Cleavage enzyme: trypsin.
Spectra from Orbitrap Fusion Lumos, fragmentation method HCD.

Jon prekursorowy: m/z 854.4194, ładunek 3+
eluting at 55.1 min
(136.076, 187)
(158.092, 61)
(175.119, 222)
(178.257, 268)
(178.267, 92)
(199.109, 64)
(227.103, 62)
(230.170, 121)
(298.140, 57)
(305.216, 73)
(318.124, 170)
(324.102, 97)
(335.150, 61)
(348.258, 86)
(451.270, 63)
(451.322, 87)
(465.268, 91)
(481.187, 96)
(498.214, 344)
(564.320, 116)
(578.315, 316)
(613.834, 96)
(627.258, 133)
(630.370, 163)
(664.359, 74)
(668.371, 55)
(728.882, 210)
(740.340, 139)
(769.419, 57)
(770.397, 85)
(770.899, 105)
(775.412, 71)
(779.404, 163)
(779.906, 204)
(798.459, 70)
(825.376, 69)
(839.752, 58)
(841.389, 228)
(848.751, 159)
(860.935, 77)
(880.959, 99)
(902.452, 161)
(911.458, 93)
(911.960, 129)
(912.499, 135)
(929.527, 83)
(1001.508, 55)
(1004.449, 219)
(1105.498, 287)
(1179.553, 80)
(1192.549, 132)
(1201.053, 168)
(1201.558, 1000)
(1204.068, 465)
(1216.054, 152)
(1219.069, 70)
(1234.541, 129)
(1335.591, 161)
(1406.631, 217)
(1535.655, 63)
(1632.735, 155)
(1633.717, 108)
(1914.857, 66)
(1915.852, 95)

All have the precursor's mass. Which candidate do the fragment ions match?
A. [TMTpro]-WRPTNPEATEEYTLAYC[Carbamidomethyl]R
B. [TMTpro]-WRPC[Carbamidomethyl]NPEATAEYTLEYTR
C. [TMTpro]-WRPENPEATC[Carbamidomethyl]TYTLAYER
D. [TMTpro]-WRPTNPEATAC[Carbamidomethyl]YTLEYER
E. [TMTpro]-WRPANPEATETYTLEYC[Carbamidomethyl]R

[TMTpro]-WRPANPEATETYTLEYC[Carbamidomethyl]R, candidate E.

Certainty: firm
Marked peaks: [(175.119, "y1"), (335.150, "y2"), (498.214, "y3"), (627.258, "y4"), (740.340, "y5"), (841.389, "y6"), (1004.449, "y7"), (1105.498, "y8"), (1234.541, "y9"), (1335.591, "y10"), (1406.631, "y11"), (1632.735, "y13"), (1914.857, "y16"), (929.527, "b5"), (465.268, "b5++"), (578.315, "b7++"), (613.834, "b8++"), (664.359, "b9++"), (728.882, "b10++"), (779.404, "b11++"), (860.935, "b12++"), (911.458, "b13++"), (158.092, "y1-NH3"), (318.124, "y2-NH3"), (481.187, "y3-NH3"), (630.370, "b2-NH3"), (798.459, "b4-NH3"), (912.499, "b5-NH3"), (770.397, "b11-H2O++"), (902.452, "b13-H2O++"), (848.751, "precursor-NH3+++"), (199.109, "int. PE-CO"), (227.103, "int. PE"), (298.140, "int. PEA"), (324.102, "int. YC[Carbamidomethyl]"), (136.076, "Y immonium"), (305.216, "tag ion"), (770.899, "b11-H2O++ isotope"), (779.906, "b11++ isotope"), (911.960, "b13++ isotope"), (1915.852, "y16 isotope")]